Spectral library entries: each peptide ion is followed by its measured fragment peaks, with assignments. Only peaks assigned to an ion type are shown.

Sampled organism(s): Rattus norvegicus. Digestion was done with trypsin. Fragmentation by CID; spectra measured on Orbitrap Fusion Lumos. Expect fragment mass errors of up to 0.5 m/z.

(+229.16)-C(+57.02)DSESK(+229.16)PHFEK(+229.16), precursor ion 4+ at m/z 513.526
376.3 24 y1
377.3 4 y1 isotope
395.3 9 y4++
444.2 67 y5++ or y7+++
467.4 47 b8+++
487.4 8 y8+++ or y2-H2O
505.2 58 b2 or y2
559.4 14 b10+++
574.3 15 b6-H2O++ or b3-H2O
583.4 100 b6++
592.2 5 b3
622.5 3 y6++
631.9 48 b7++
652.3 44 y3
653.3 9 y3 isotope
700.5 36 b8++
721.3 13 b4
722.2 4 b4 isotope
789.4 5 y4
886.6 5 y5
Assignment confidence: near certain

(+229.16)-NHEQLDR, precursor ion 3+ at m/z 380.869
175.1 16 y1
241.2 15 b2++
290.2 13 y2
305.8 35 b3++
344.2 11 b1
369.7 33 b4++
375.2 100 precursor-H2O+++
403.2 17 y3
426.2 3 b5++
453.3 5 a2
464.2 5 b2-NH3
481.2 29 b2
482.2 5 b2 isotope
483.8 22 b6++
531.2 29 y4
532.3 6 y4 isotope
660.3 9 y5
Assignment confidence: near certain

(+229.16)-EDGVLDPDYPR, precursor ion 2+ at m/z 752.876
435.2 23 y3
474.2 10 b2
647.3 86 y5
648.2 6 y5 isotope
743.9 46 precursor-H2O++
858.4 100 b6
1031.5 11 y9
1070.5 18 b8
Assignment confidence: very likely